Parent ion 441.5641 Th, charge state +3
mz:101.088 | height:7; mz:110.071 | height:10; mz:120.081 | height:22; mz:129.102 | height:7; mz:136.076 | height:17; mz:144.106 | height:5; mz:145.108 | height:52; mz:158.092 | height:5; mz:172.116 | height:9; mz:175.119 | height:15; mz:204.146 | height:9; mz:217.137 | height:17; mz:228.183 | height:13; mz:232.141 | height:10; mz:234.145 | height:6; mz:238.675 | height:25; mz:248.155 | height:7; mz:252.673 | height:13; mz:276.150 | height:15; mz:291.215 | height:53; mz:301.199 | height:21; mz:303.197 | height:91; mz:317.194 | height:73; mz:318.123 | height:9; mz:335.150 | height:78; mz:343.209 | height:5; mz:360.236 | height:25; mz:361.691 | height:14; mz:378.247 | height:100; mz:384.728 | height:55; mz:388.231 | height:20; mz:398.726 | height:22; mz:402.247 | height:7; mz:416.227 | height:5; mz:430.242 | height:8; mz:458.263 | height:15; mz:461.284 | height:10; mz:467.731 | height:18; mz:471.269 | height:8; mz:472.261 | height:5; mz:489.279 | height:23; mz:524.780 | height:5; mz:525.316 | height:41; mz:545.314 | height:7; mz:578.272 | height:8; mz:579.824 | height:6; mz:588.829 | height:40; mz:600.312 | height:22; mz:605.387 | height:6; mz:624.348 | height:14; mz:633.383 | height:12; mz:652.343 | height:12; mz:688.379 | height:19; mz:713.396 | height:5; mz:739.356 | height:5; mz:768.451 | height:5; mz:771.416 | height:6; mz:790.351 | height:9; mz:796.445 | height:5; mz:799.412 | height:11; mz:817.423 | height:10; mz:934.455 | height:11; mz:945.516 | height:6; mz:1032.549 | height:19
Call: [iTRAQ4plex]-MLPDK[iTRAQ4plex]DC[Carbamidomethyl]R (0.90)
PTMs: an iTRAQ 4-plex tag on the N-terminus, an iTRAQ 4-plex tag on K5 and carbamidomethylation on C7
Elemental formula: C49[13C]6H95N15[15N]2O16S2
Theoretical neutral mass: 1321.6726 Da
Bond coverage: 5 of 7
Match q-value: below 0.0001
Source protein: Cofilin-1 (Cfl1, P18760)
Residues: 74-81
Species: Mus musculus
Precursor neutral mass: 1321.670 Da
Order taken from the database: P3-D4, K5-D6
Peak annotations:
175.119: y1
335.150: y2
361.691: y4 2+
934.455: y6
467.731: y6 2+
276.150: b1
158.092: y1-NH3
318.123: y2-NH3
248.155: a1
145.108: tag ion

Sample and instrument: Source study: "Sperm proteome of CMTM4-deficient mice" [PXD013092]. The sample analysed here came from Mus musculus. The enzyme used for digestion was trypsin. The data come from Q Exactive.